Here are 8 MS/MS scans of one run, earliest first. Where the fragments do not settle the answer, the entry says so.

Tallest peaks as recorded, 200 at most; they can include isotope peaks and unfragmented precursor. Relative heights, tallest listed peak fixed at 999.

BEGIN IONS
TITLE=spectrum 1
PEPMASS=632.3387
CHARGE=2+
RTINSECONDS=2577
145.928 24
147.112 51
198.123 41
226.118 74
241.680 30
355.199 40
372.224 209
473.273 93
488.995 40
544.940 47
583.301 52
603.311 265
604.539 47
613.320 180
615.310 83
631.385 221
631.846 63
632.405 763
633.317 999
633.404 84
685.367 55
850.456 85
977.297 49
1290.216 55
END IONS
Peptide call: none found

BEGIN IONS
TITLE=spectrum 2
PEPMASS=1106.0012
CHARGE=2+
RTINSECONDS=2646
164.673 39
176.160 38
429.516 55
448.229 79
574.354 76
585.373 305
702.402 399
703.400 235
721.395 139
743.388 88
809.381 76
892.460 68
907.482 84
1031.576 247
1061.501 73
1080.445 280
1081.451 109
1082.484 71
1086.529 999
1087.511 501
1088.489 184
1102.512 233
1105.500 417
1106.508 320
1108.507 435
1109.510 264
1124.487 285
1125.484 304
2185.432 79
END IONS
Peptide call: no reliable match

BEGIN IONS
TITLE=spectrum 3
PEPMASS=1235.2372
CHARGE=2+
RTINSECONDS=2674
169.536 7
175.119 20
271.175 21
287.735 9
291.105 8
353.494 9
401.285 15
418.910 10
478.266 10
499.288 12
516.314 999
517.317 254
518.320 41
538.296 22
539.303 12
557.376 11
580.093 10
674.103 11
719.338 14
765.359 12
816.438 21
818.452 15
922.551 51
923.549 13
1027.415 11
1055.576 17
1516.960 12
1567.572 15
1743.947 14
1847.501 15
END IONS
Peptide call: no peptide assigned

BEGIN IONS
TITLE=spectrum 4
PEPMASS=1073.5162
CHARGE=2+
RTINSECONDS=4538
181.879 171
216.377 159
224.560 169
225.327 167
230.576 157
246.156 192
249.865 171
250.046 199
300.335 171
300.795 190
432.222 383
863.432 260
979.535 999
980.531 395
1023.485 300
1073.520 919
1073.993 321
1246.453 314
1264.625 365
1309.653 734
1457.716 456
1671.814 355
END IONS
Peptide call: unknown

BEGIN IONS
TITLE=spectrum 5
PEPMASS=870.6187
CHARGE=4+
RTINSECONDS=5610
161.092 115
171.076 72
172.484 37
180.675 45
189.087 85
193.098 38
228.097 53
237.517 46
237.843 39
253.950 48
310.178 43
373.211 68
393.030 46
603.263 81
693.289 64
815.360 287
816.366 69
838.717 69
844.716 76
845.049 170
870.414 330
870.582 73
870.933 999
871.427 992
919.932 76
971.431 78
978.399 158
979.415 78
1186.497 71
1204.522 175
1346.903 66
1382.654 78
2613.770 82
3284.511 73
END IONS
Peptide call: unassigned

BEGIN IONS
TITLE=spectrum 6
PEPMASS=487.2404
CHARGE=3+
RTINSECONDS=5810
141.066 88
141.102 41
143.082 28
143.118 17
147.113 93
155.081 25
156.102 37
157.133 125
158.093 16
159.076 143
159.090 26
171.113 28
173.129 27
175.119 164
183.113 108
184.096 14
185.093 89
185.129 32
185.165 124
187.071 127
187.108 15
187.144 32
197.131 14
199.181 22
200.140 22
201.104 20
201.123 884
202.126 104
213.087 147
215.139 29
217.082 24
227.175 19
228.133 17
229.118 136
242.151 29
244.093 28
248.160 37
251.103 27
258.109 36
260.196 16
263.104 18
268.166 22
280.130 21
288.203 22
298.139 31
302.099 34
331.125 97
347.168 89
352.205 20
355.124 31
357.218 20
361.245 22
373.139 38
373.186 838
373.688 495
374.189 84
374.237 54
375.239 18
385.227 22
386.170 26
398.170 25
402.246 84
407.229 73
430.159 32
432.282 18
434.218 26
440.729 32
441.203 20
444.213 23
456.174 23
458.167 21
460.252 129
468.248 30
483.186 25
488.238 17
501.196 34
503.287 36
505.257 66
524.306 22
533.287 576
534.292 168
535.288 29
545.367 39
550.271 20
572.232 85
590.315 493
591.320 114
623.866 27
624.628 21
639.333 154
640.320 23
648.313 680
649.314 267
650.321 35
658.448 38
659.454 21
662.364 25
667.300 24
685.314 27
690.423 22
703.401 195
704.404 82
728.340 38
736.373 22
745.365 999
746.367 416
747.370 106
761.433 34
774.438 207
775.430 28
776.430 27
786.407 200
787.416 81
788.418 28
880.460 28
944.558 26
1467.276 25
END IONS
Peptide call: no confident match
Seems to contain ions of: AADDAAGLAISENLK [z=3] - 143.08 b2, 147.11 y1, 258.11 b3, 260.20 y2, 374.24 y3, 572.23 b7, 590.32 y5, 685.31 b8, 703.40 y6, 774.44 y7

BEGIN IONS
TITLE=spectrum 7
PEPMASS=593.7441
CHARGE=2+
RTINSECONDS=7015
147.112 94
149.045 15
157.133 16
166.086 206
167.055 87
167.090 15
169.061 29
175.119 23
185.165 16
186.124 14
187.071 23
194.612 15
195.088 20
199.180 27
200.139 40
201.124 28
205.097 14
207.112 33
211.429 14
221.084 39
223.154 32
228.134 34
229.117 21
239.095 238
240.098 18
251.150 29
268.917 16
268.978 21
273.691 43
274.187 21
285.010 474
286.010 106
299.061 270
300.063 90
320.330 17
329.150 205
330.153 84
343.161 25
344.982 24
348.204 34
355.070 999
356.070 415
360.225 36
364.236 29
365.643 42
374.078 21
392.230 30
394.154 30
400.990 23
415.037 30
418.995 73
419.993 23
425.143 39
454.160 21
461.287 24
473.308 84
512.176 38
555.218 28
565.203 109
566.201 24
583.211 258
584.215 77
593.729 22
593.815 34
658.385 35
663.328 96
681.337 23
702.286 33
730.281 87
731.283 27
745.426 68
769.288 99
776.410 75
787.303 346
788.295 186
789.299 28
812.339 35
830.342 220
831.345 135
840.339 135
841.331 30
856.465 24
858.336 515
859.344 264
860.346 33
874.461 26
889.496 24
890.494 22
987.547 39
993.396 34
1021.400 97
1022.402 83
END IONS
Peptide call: unidentified
Seems to contain ions of: EGFPLHLIESGQLNVK [z=3] - 147.11 y1, 187.07 b2, 360.23 y3, 473.31 y4, 658.39 y6, 681.34 b6, 874.46 y8, 987.55 y9

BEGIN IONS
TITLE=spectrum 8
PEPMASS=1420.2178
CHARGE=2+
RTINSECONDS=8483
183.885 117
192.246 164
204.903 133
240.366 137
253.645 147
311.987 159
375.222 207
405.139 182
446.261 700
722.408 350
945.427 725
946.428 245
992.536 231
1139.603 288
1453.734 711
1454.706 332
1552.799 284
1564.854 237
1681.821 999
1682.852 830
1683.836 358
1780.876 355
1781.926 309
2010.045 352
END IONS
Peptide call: unidentified

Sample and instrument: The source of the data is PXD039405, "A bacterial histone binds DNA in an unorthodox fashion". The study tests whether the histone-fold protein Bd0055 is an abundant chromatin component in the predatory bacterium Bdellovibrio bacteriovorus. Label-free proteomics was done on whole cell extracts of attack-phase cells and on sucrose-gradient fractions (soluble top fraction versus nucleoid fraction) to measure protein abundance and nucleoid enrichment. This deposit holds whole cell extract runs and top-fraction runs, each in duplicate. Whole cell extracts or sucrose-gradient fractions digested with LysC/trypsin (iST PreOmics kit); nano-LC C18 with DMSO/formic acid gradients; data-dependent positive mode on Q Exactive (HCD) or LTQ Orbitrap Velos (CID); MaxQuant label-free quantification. Experimental condition: organism: Bdellovibrio bacteriovorus; material: cells; extract: whole cell extract; method: Q Exactive, HCD, 120 min gradient. Proteins were digested with trypsin. Note that fragmentation was by HCD.